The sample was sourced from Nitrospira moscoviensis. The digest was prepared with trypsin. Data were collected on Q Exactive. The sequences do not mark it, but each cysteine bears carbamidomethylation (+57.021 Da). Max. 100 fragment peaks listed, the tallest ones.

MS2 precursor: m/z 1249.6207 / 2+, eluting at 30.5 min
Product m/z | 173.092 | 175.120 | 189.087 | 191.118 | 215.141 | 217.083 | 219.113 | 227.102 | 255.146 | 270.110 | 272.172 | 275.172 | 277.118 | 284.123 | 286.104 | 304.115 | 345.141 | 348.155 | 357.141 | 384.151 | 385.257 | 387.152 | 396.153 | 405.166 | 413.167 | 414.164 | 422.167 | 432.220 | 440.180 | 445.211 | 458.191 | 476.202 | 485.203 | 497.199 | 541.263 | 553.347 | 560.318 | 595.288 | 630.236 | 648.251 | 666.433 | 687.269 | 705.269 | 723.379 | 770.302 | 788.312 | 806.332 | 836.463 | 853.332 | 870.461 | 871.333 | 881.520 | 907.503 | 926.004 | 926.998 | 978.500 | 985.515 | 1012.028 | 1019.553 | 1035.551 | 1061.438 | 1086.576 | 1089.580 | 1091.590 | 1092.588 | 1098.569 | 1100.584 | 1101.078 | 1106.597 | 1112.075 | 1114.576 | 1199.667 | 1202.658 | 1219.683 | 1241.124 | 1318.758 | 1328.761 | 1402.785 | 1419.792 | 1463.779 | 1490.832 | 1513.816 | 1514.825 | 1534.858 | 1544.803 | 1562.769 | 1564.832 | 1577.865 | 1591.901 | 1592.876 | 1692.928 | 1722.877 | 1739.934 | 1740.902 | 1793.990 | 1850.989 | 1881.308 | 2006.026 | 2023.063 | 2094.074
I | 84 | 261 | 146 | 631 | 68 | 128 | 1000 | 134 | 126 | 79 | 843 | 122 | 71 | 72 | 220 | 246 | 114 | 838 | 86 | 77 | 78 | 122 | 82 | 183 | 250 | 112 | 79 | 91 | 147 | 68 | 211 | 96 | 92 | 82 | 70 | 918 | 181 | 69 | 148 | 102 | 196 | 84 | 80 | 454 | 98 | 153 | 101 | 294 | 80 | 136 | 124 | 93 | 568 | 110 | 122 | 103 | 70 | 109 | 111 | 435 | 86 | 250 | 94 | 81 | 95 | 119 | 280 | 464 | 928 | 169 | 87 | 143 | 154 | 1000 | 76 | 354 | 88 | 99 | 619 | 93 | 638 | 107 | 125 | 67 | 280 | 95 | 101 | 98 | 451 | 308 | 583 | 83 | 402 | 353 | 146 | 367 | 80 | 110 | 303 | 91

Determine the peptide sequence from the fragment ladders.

The precursor has m/z 1249.6207 and charge 2+, which gives a neutral mass of 2497.227 Da.

We read the y series from the C-terminus, starting from water plus a proton (19.018):
y? 275.172: +256.154 = perhaps K + Q (order unknown)
y? 560.318: +285.146 = perhaps E + R, or V + W (order unknown)
y? 723.379: +163.061 = Y
y? 836.463: +113.084 = L/I
y? 907.503: +71.040 = A
y? 1035.551: +128.048 = Q
y? 1106.597: +71.046 = A
y? 1219.683: +113.086 = L/I
y? 1318.758: +99.075 = V
y? 1419.792: +101.034 = T
y? 1490.832: +71.040 = A
y? 1692.928: +202.096 = perhaps A + M, or T + T (order unknown)
y? 1793.990: +101.062 = T
y? 2023.063: +229.073 = perhaps D + N (order unknown)
MH+ exceeds the last y ion by 475.17, corresponding to an unresolved gap

b-ion ladder, read starting at the N-terminus, from a single proton (1.007):
b2 189.087: +188.080 = perhaps G + M, or S + T (order unknown)
b3 304.115: +115.028 = D
b4 405.166: +101.051 = T
b5 476.202: +71.036 = A
b7 648.251: +172.049 = perhaps D + G (order unknown)
b8 705.269: +57.018 = G

These singly charged ions give only part of the sequence: (188.080 Da)DTA(172.049 Da)GT(202.096 Da)ATVLAQALY(285.146 Da)(256.154 Da). Any L could be I.

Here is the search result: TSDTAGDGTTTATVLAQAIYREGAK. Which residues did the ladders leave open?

TS accounts for the 188.080 gap (calc. 188.080).
GD accounts for the 172.049 gap (calc. 172.048).
TT accounts for the 202.096 gap (calc. 202.095).
RE accounts for the 285.146 gap (calc. 285.144).
GAK accounts for the 256.154 gap (calc. 256.154).
The whole peptide comes to 2497.230 Da, against 2497.227 measured.

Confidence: 99%
Peak identities:
- 1219.683: y11
- 1106.597: y10
- 1490.832: y14
- 1419.792: y13
- 1692.928: y16
- 907.503: y8
- 723.379: y6
- 1591.901: y15
- 1035.551: y9
- 1850.989: y18
- 1318.758: y12
- 2023.063: y20
- 836.463: y7
- 304.115: b3
- 286.104: b3-H2O
- 458.191: b5-H2O
- 405.166: b4
- 560.318: y5
- 1202.658: y11-NH3
- 788.312: b9-H2O
- 630.236: b7-H2O
- 1793.990: y17
- 189.087: b2
- 217.083: internal-DT
- 275.172: y3
- 387.152: b4-H2O
- 345.141: internal-DTAG
- 2006.026: y20-NH3
- 926.004: y18++
- 1012.028: y20++
- 648.251: b7
- 1402.785: y13-NH3
- 476.202: b5
- 1089.580: y10-NH3
- 2094.074: y21
- 1061.438: b12-H2O
- 173.092: internal-TA
- 687.269: b8-H2O
- 705.269: b8
- 1241.124: prec-NH3++